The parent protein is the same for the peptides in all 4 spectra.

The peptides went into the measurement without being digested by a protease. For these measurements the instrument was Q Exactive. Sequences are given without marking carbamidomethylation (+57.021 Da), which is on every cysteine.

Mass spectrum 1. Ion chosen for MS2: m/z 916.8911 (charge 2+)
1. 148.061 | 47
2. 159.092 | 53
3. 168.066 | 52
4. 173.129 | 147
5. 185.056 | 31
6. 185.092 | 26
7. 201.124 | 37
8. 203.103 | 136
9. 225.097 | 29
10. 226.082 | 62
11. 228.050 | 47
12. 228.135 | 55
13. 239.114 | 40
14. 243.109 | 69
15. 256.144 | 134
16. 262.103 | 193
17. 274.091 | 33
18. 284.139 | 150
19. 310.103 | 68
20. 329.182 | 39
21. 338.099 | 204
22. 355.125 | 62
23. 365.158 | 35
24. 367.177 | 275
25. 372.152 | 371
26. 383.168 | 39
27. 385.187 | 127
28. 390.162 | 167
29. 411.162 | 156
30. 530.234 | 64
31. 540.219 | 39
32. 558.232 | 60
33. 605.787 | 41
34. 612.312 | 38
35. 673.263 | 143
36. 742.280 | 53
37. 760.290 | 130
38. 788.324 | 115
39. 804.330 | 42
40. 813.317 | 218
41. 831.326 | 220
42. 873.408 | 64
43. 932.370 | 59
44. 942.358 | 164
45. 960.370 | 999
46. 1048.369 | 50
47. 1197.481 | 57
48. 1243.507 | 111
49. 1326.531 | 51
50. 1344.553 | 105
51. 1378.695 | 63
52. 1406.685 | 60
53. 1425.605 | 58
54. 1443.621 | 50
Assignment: GDTHFDSAEPWTVQNE
Match confidence: 0.99
Runners-up: -
What each peak is:
- y1, 148.061
- immonium W, 159.092
- internal TV-CO, 173.129
- internal TV, 201.124
- internal VQ, 228.135
- internal TH, 239.114
- internal QN, 243.109
- internal PW-CO, 256.144
- y2, 262.103
- internal PW, 284.139
- internal TVQ, 329.182
- internal PWT-H2O, 367.177
- y3-H2O, 372.152
- a4, 383.168
- internal PWT, 385.187
- y3, 390.162
- b4, 411.162
- a5, 530.234
- b5-H2O, 540.219
- b5, 558.232
- internal PWTVQ, 612.312
- b6, 673.263
- b7-H2O, 742.280
- b7, 760.290
- b8-H2O, 813.317
- b8, 831.326
- y7, 873.408
- a9, 932.370
- b9-H2O, 942.358
- b9, 960.370
- b11, 1243.507
- b12-H2O, 1326.531
- b12, 1344.553
- b13-H2O, 1425.605
- b13, 1443.621

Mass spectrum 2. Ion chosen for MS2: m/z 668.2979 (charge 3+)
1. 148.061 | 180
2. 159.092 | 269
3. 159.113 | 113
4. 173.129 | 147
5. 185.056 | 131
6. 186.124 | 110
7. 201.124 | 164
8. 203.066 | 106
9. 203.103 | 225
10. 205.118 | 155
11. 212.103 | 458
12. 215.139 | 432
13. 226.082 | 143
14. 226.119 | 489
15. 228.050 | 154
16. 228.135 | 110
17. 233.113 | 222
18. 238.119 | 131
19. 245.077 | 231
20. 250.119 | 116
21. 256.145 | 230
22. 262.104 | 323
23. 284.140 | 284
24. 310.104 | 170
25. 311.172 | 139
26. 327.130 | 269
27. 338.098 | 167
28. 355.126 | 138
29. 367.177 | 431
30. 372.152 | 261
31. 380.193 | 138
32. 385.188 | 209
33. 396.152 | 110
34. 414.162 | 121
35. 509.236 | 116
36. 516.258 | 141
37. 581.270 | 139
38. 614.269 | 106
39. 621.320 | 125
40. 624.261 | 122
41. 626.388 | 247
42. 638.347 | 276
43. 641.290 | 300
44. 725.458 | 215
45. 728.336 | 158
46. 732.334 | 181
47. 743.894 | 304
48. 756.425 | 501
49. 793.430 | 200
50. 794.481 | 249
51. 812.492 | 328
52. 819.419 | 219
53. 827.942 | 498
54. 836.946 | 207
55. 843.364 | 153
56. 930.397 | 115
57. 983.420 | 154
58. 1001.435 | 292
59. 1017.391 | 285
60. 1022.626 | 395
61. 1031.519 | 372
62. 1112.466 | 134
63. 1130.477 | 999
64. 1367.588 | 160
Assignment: IGGDTHFDSAEPWTVQNE
Match confidence: 0.99
Runners-up: -
What each peak is:
- y1, 148.061
- immonium W, 159.092
- b3, 228.135
- y2-NH3, 245.077
- y2, 262.104
- internal PWT-H2O, 367.177
- y3-H2O, 372.152
- internal PWT, 385.188
- b6, 581.270
- b12 2+, 614.269
- b7, 728.336
- b8, 843.364
- b9, 930.397
- b10-H2O, 983.420
- b10, 1001.435
- b11-H2O, 1112.466
- b11, 1130.477

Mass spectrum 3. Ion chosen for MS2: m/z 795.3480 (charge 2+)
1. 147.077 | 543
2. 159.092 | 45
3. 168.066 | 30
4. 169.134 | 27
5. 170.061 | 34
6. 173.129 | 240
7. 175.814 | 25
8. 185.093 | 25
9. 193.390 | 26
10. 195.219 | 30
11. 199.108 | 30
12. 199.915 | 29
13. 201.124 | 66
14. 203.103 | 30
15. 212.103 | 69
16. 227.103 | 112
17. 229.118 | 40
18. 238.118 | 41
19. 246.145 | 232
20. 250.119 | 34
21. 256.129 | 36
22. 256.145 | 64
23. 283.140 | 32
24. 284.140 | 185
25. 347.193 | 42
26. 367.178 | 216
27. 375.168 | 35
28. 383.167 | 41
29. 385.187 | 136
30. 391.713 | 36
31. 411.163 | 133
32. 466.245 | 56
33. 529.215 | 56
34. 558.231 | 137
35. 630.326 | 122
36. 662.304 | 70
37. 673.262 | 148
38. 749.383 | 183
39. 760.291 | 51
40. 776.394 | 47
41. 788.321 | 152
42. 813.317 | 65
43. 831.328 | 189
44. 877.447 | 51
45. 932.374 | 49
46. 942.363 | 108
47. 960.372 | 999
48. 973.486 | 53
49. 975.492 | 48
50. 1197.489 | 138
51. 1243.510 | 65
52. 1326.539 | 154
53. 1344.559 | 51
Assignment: GDTHFDSAEPWTVQ
Match confidence: 0.99
Runners-up: -
What each peak is:
- y1, 147.077
- immonium W, 159.092
- internal TV-CO, 173.129
- internal EP-CO, 199.108
- internal TV, 201.124
- internal EP, 227.103
- y2-NH3, 229.118
- y2, 246.145
- internal PW-CO, 256.145
- internal PW, 284.140
- y3, 347.193
- internal PWT-H2O, 367.178
- a4, 383.167
- internal PWT, 385.187
- b4, 411.163
- b10 2+, 529.215
- b5, 558.231
- y5, 630.326
- b6, 673.262
- b7, 760.291
- b8-H2O, 813.317
- b8, 831.328
- a9, 932.374
- b9-H2O, 942.363
- b9, 960.372
- b11, 1243.510
- b12-H2O, 1326.539
- b12, 1344.559

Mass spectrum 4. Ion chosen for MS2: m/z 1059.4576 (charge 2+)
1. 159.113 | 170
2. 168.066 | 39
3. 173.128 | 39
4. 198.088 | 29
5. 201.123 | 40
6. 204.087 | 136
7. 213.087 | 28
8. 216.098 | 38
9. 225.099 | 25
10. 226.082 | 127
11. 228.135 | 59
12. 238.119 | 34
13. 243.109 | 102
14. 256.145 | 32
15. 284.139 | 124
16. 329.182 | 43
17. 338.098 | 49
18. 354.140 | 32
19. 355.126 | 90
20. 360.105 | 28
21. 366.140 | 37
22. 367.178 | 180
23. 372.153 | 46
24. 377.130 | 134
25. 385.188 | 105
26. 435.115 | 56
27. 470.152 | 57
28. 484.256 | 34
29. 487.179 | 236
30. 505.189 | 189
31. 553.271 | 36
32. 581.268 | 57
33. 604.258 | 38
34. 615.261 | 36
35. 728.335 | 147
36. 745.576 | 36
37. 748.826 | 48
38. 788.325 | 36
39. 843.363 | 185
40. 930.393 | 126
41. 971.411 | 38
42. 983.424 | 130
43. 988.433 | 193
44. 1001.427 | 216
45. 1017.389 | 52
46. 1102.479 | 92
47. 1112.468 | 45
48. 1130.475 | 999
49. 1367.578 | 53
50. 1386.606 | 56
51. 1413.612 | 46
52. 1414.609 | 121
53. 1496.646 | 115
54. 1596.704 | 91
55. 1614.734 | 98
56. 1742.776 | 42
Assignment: IGGDTHFDSAEPWTVQNED
Match confidence: 0.99
Runners-up: -
What each peak is:
- internal TV-CO, 173.128
- internal TV, 201.123
- b3, 228.135
- internal QN, 243.109
- internal PW-CO, 256.145
- internal PW, 284.139
- internal TVQ, 329.182
- internal DTH, 354.140
- y3-NH3, 360.105
- internal PWT-H2O, 367.178
- internal QNE, 372.153
- y3, 377.130
- internal PWT, 385.188
- internal PWTV, 484.256
- y4-H2O, 487.179
- y4, 505.189
- a6, 553.271
- b6, 581.268
- y5, 604.258
- b7, 728.335
- b14-H2O 2+, 748.826
- b8, 843.363
- b9, 930.393
- y8-NH3, 971.411
- b10-H2O, 983.424
- y8, 988.433
- b10, 1001.427
- a11, 1102.479
- b11-H2O, 1112.468
- b11, 1130.475
- b13, 1413.612
- b14-H2O, 1496.646

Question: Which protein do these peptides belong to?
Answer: Matrix metalloproteinase-14 (Mmp14, P53690, Mus musculus).

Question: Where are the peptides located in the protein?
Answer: IGGDTHFDSAEPWTVQNE (209-226), IGGDTHFDSAEPWTVQNED (209-227), GDTHFDSAEPWTVQ (211-224), GDTHFDSAEPWTVQNE (211-226).

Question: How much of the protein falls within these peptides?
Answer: 19 of its 582 residues (3%).